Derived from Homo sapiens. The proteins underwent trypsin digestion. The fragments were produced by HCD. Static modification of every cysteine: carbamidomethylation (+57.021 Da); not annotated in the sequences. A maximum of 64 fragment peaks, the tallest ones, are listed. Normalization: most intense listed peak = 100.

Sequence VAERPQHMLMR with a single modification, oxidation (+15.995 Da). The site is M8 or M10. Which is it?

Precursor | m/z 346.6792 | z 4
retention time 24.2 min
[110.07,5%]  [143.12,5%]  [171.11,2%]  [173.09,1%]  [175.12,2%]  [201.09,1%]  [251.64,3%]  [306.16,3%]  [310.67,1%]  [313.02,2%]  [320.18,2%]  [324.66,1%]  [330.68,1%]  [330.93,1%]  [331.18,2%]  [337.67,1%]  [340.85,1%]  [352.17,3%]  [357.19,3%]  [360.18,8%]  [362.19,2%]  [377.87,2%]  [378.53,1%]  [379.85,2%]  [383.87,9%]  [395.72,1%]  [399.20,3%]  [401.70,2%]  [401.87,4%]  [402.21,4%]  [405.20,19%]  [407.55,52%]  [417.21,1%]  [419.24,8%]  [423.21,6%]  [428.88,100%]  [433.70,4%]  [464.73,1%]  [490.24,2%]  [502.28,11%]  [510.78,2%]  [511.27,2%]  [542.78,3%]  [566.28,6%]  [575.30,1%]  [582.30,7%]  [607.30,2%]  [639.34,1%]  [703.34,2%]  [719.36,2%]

Evidence: y2 at 306.16 and y3 at 419.24. Fits M8. Does not fit M10. The site turns out to be M8: VAERPQHM[+15.9949]LMR.

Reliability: very strong
Annotation: y1 +R = 175.12; y2 +M = 306.16; y3 +L = 419.24; y4 +M[+15.9949] = 566.28; y5 +H = 703.34; y5^2 = 352.17; y7^2 +PQ = 464.73; y8^2 +R = 542.78; y8^3 = 362.19; y9^2 +E = 607.30; y9^3 = 405.20; y10^3 +A = 428.88; b2 +VA = 171.11; y4-CH4SO = 502.28; y5-CH4SO = 639.34; y5-CH4SO^2 = 320.18; y8-CH4SO^2 = 510.78; y9-CH4SO^2 = 575.30; a2 = 143.12; p-CH4SO^4 = 330.68; int. AE-CO = 173.09; int. AE = 201.09; int. AER = 357.19; imm H = 110.07; p-CH4SO^4 M+1 = 330.93; p-CH4SO^4 M+2 = 331.18